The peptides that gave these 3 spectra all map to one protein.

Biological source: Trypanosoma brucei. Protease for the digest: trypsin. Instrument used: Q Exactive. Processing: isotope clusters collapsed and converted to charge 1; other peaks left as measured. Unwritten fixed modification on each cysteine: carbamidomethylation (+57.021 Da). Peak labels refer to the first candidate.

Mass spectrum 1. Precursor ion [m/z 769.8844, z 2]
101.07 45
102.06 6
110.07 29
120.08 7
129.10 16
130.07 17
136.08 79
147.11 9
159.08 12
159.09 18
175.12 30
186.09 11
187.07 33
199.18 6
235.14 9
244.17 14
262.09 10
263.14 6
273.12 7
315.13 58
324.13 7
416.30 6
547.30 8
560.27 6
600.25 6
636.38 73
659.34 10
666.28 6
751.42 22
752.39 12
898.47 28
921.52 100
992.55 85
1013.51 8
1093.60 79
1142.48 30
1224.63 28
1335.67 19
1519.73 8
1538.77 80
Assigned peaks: {"175.12": "y(1) +R", "416.30": "y(3) +IK", "636.38": "y(5) +GY", "751.42": "y(6) +D", "921.52": "y(8) +GL", "992.55": "y(9) +A", "1093.60": "y(10) +T", "547.30": "y(10) 2+", "187.07": "b(2) +GE", "315.13": "b(3) +Q", "1335.67": "y(12)-NH3", "600.25": "b(6)-H2O", "159.08": "a(2)", "1538.77": "parent", "101.07": "Imm-Q", "102.06": "Imm-E", "136.08": "Imm-Y"}
Call: GEQMTAGLDGYIKR
Estimated probability: 99%

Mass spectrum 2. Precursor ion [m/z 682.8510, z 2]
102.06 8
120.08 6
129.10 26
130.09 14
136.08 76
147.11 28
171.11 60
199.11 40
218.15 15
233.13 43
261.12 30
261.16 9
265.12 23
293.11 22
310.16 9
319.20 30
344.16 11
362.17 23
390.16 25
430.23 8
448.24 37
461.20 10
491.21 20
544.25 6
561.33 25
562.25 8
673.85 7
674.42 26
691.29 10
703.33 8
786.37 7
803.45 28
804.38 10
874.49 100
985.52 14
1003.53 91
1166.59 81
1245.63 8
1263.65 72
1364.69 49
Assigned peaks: {"147.11": "y(1) +K", "218.15": "y(2) +A", "319.20": "y(3) +T", "448.24": "y(4) +E", "561.33": "y(5) +I", "803.45": "y(7) +EL", "874.49": "y(8) +A", "1003.53": "y(9) +E", "1166.59": "y(10) +Y", "1263.65": "y(11) +P", "199.11": "b(2) +TP", "362.17": "b(3) +Y", "491.21": "b(4) +E", "562.25": "b(5) +A", "691.29": "b(6) +E", "804.38": "b(7) +L", "129.10": "y(1)-H2O", "130.09": "y(1)-NH3", "430.23": "y(4)-H2O", "985.52": "y(9)-H2O", "1245.63": "y(11)-H2O", "344.16": "b(3)-H2O", "786.37": "b(7)-H2O", "171.11": "a(2)", "673.85": "parent-H2O 2+", "1364.69": "parent", "233.13": "internal PY-CO", "261.12": "internal PY", "265.12": "internal YE-CO", "293.11": "internal YE", "390.16": "internal PYE", "461.20": "internal PYEA", "703.33": "internal PYEAEL", "102.06": "Imm-E", "136.08": "Imm-Y"}
Call: TPYEAELIETAK
Estimated probability: 99%

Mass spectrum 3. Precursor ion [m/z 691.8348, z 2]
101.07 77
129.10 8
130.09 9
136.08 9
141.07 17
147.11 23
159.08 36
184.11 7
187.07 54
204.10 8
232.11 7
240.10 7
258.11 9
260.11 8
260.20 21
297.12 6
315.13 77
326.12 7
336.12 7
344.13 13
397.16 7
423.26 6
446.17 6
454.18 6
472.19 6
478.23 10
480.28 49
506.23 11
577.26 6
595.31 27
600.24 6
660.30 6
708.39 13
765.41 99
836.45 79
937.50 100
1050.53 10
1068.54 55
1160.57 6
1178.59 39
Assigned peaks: {"147.11": "y(1) +K", "260.20": "y(2) +I", "423.26": "y(3) +Y", "480.28": "y(4) +G", "595.31": "y(5) +D", "708.39": "y(6) +L", "765.41": "y(7) +G", "836.45": "y(8) +A", "937.50": "y(9) +T", "1068.54": "y(10) +M", "187.07": "b(2) +GE", "315.13": "b(3) +Q", "446.17": "b(4) +M", "129.10": "y(1)-H2O", "130.09": "y(1)-NH3", "1050.53": "y(10)-H2O", "1178.59": "y(11)-H2O", "297.12": "b(3)-H2O", "600.24": "b(6)-H2O", "159.08": "a(2)", "232.11": "internal QM-CO", "240.10": "internal EQ-H2O", "258.11": "internal EQ", "260.11": "internal QM", "336.12": "internal DGY", "101.07": "Imm-Q", "136.08": "Imm-Y"}
Call: GEQMTAGLDGYIK
Estimated probability: 99%

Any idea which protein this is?
Fructose-bisphosphate aldolase, glycosomal (ALD, P07752).

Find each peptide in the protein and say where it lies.
TPYEAELIETAK (20-31), GEQMTAGLDGYIK (131-143), GEQMTAGLDGYIKR (131-144).

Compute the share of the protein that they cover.
7%, that is 26 of 372 residues.